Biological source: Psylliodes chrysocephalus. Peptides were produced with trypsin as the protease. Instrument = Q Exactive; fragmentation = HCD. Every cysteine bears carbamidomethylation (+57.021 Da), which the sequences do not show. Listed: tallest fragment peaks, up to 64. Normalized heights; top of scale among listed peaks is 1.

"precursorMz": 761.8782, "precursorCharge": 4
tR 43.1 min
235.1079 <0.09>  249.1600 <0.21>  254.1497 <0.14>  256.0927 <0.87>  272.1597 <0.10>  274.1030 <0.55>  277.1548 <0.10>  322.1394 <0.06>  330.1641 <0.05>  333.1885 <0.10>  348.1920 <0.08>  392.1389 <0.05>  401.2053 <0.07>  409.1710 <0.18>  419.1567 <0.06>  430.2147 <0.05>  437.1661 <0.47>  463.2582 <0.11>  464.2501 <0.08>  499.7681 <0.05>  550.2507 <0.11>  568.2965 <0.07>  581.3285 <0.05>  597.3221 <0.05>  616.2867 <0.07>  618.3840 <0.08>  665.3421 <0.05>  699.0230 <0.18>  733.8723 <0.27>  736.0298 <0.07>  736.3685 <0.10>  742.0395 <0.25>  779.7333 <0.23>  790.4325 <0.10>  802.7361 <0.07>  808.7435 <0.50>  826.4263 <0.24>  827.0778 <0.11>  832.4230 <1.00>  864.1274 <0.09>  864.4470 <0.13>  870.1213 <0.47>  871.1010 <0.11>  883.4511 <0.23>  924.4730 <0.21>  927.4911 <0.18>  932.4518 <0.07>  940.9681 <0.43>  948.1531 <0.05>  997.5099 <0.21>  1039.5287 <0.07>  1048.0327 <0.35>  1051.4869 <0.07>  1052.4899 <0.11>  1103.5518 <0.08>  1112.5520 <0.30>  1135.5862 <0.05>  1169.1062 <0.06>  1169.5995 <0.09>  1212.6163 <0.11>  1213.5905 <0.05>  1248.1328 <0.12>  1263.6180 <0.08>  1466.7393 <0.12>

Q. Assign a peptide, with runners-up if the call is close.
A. DSAYIASLETLDNGKPYAHAHGDLATSVK
Match confidence: 0.99

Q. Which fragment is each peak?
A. 235.1079 internal AY; 249.1600 internal YI-CO; 254.1497 internal IAS-H2O; 256.0927 b3-H2O; 272.1597 internal IAS; 274.1030 b3; 277.1548 internal YI; 322.1394 internal SAY; 330.1641 internal SLE; 348.1920 internal AYI; 401.2053 internal ASLE; 409.1710 a4; 419.1567 b4-H2O; 437.1661 b4; 464.2501 y9(2+); 499.7681 y10(2+); 550.2507 b5; 568.2965 y11(2+); 618.3840 y6; 665.3421 y19(3+); 699.0230 y20(3+); 733.8723 y14(2+); 742.0395 y21(3+); 779.7333 y22(3+); 790.4325 y8; 808.7435 y23(3+); 826.4263 y16(2+); 832.4230 y24(3+); 870.1213 y25(3+); 883.4511 y17(2+); 924.4730 y26(3+); 927.4911 y9; 940.9681 y18(2+); 948.1531 y27(3+); 997.5099 y19(2+); 1039.5287 y20-NH3(2+); 1048.0327 y20(2+); 1051.4869 b10; 1103.5518 y21-H2O(2+); 1112.5520 y21(2+); 1135.5862 y11; 1169.1062 y22(2+); 1169.5995 y22(2+) 13C; 1212.6163 y23(2+); 1248.1328 y24(2+); 1466.7393 y14

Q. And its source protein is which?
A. Aldehyde dehydrogenase domain-containing protein (PSYICH_LOCUS13986, A0A9P0GKG8), residues 112 to 140.

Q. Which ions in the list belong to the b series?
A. b3, b4, b5 and b10.